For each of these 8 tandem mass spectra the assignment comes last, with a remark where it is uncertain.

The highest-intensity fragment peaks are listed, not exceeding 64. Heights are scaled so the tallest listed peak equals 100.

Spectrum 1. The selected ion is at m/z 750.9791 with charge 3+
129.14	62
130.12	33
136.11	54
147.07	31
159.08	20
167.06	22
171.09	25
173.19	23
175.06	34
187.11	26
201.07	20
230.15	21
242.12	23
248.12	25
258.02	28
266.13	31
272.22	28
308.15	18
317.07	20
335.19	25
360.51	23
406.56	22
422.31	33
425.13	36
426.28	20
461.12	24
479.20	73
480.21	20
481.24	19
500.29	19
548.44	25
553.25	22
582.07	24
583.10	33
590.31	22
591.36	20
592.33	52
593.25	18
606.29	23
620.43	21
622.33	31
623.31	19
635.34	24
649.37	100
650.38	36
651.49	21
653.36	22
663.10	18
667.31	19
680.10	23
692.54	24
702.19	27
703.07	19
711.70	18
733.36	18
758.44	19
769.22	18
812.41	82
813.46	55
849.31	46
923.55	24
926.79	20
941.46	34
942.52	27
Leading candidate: VST(ph)HSQEMDSGAEYGIGSSTK
Confidence in the match: 30%
Competing matches: VSTHS(ph)QEMDSGAEYGIGSSTK - 30%; VSTHSQEMDS(ph)GAEYGIGSSTK - 25%; VS(ph)THSQEMDSGAEYGIGSSTK - 10%
Localization is not certain.
From protein: Traf2 and NCK-interacting protein kinase (Tnik, P83510); Protein's organism: Mus musculus; Neutral mass: 2249.915 Da
What each peak is for the leading candidate: {"y(1)-18": 129.14, "imm. Y": 136.11, "y(1)": 147.07, "a(2)": 159.08, "b(2)": 187.11, "y(2)-18": 230.15, "y(2)": 248.12, "y(3)": 335.19, "y(4)": 422.31, "b(7)^2+": 425.13, "y(5)": 479.20, "y(5) M+1": 480.21, "b(9)^2+": 548.44, "y(6)": 592.33, "y(6) M+1": 593.25, "b(11)^2+": 620.43, "b(6)-98": 622.33, "y(7)": 649.37, "y(7) M+1": 650.38, "b(6)-18 or y(14)^2+": 702.19, "y(8)": 812.41, "y(8) M+1": 813.46, "b(7)": 849.31, "y(9)": 941.46}

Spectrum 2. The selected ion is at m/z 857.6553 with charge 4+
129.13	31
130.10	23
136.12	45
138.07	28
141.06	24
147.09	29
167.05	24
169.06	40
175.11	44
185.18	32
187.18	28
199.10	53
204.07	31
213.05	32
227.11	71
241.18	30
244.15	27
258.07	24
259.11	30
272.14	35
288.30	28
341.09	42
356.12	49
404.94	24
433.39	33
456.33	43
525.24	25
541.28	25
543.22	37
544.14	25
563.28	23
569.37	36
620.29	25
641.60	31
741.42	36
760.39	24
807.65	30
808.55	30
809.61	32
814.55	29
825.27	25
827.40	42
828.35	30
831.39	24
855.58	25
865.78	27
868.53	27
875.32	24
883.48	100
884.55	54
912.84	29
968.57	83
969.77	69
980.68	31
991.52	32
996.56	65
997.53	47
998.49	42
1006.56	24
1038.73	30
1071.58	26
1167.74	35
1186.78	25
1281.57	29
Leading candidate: unknown
Neutral mass: 3426.592 Da

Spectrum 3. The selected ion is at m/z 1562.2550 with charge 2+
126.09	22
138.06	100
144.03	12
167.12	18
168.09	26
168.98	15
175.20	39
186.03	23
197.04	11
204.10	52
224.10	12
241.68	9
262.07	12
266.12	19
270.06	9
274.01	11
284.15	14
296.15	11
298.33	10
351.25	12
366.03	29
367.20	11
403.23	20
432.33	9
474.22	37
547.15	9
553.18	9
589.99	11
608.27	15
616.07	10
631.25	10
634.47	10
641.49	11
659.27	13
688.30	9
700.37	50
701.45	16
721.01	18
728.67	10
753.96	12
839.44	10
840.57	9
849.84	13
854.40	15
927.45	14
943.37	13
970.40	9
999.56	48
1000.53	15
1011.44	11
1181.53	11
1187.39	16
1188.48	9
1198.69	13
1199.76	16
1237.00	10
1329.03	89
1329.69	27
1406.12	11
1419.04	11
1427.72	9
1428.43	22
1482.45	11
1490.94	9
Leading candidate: unidentified
Neutral mass: 3122.495 Da

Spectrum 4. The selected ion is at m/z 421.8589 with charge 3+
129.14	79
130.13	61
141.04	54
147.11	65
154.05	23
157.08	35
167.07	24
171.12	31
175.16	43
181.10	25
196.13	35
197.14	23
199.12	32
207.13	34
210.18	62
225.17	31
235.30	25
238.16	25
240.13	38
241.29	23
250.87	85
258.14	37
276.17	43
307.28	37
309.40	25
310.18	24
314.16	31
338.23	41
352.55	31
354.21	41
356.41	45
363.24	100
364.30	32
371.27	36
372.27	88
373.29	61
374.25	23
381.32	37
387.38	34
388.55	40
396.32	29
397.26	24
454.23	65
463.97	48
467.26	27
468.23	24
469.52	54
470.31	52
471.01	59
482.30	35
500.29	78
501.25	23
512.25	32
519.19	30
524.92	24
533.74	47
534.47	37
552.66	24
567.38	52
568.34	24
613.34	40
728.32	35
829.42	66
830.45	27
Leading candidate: VGT(ph)PTDIHSEK
Confidence in the match: 99%
Chemical formula: C50H83N14O22P; Theoretical neutral mass: 1262.5544 Da; Precursor mass error: +0.4 ppm; From protein: Ankyrin-2 (Ank2, Q8C8R3); Protein's organism: Mus musculus; Neutral mass: 1262.555 Da; Order not shown by the fragments: V1-G2
What each peak is: {"a(2) or y(1)-18": 129.14, "y(1)": 147.11, "b(2)": 157.08, "b(3)-98": 240.13, "y(2)": 276.17, "y(5)^2+": 307.28, "y(3)": 363.24, "y(3) M+1": 364.30, "y(8)^2+": 463.97, "y(4)": 500.29, "y(4) M+1": 501.25, "y(5)": 613.34, "y(6)": 728.32, "y(7)": 829.42, "y(7) M+1": 830.45}

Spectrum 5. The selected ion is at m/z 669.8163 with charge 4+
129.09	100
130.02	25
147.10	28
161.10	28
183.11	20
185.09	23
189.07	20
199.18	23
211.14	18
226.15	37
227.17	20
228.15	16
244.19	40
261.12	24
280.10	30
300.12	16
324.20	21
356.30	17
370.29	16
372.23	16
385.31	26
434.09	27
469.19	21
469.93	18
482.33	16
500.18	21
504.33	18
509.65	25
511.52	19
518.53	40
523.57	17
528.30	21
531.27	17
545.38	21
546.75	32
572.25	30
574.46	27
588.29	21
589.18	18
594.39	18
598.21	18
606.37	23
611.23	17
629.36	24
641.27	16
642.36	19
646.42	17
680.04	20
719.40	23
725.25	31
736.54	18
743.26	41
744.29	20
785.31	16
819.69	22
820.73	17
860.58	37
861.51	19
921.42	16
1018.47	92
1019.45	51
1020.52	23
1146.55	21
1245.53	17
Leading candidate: TSSDHTNPTS(ph)PLLVKPSDLSEENK
Confidence in the match: 90%
Competing matches: TSSDHTNPT(ph)SPLLVKPSDLSEENK - 10%
Localization is not certain.
Chemical formula: C109H179N30O46P; Theoretical neutral mass: 2675.2327 Da; Precursor mass error: +1.3 ppm; From protein: RalBP1-associated Eps domain-containing protein 1 (Reps1, O54916); Protein's organism: Mus musculus; Neutral mass: 2675.236 Da; Order not shown by the fragments: T1-S2, S3-H5, P8-P11, S17-D18, S20-E22
What each peak is for the leading candidate: {"y(1)-18": 129.09, "y(1)": 147.10, "a(2)": 161.10, "b(2)": 189.07, "y(2)": 261.12, "y(3)-18 or b(7)^2+": 372.23, "a(5)": 500.18, "b(5)": 528.30, "y(15)-98^3+": 546.75, "y(5)-18": 588.29, "y(5)": 606.37, "b(6)-18 or b(12)-98^2+": 611.23, "b(6)": 629.36, "y(12)^2+": 680.04, "y(6)": 719.40, "b(7)-18": 725.25, "y(13)^2+": 736.54, "b(7)": 743.26, "b(7) M+1": 744.29, "y(8)": 921.42, "y(9)": 1018.47, "y(9) M+1": 1019.45, "y(10)": 1146.55, "y(11)": 1245.53}

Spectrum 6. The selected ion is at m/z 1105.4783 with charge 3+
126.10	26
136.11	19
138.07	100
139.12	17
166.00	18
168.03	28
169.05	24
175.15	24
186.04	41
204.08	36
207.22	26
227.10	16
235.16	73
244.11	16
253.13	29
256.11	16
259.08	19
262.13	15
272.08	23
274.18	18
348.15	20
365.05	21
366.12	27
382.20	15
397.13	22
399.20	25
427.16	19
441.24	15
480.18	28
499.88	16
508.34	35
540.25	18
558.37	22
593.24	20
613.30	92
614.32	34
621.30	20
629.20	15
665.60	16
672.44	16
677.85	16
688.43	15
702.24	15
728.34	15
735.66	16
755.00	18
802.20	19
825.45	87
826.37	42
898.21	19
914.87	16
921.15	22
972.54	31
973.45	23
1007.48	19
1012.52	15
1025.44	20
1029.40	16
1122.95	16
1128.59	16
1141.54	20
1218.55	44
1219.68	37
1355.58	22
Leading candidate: ASDPHLGTLS(ph)PEDSELETHDMFPDTIHSR
Confidence in the match: 80%
Competing matches: ASDPHLGT(ph)LSPEDSELETHDMFPDTIHSR - 10%
Localization is not certain.
From protein: Mitogen-activated protein kinase kinase kinase kinase 2 (Map4k2, Q61161); Protein's organism: Mus musculus; Neutral mass: 3313.413 Da
What each peak is for the leading candidate: {"y(1)": 175.15, "b(4)^2+": 186.04, "y(2)-18": 244.11, "b(3)-18": 256.11, "y(2)": 262.13, "b(3)": 274.18, "y(3)-17": 382.20, "y(3)": 399.20, "a(5)": 480.18, "b(5)": 508.34, "y(5)": 613.30, "y(5) M+1": 614.32, "b(6)": 621.30, "y(6)": 728.34, "y(7)": 825.45, "y(7) M+1": 826.37, "y(15)^2+": 914.87, "y(8)": 972.54, "y(8) M+1": 973.45, "b(21)-98^2+": 1122.95, "y(19)^2+": 1128.59, "y(10)": 1218.55, "y(10) M+1": 1219.68, "y(11)": 1355.58}

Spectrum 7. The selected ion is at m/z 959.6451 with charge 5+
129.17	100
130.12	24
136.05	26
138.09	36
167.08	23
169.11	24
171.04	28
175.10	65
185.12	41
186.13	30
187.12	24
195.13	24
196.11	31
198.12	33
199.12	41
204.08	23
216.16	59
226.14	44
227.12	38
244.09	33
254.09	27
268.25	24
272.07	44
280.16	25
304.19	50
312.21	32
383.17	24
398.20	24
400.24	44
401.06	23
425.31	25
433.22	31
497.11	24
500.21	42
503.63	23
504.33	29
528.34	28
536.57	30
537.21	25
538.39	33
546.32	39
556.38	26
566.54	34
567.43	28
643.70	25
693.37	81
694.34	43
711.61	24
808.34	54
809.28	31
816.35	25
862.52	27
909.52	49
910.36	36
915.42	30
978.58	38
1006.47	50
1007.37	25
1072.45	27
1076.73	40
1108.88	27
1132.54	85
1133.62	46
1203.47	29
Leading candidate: not identified
Neutral mass: 4793.189 Da

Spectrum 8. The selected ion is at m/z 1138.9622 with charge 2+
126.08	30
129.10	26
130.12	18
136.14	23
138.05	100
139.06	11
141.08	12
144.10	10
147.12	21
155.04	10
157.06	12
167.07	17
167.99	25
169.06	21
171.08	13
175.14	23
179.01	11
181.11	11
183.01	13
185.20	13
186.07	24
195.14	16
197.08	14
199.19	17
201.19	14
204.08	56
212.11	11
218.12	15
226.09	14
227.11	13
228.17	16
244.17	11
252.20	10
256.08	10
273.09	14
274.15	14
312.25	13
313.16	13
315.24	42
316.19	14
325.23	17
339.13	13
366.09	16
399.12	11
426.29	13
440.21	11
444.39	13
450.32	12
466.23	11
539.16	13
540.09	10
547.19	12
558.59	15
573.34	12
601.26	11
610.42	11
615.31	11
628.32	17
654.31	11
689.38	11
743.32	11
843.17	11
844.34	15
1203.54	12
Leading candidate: unknown
Neutral mass: 2275.910 Da

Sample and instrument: Sample species: Mus musculus. Instrument for these spectra: Orbitrap Fusion Lumos. Fragment m/z values are accurate only to about 0.5.